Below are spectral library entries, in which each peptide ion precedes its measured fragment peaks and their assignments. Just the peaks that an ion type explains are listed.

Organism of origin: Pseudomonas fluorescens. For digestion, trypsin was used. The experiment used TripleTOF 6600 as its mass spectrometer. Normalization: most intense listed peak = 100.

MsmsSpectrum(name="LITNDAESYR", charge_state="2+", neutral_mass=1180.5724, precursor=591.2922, peakList=[(86.10, 9, "L/I immonium"), (199.18, 9, "a2"), (227.17, 3, "b2"), (554.26, 2, "y4"), (610.31, 2, "b6-H2O"), (625.29, 5, "y5"), (740.32, 7, "y6"), (854.37, 9, "y7"), (938.38, 2, "y8-NH3"), (955.41, 84, "y8"), (1068.48, 2, "y9"), (1181.58, 100, "prec")])
Confidence: secure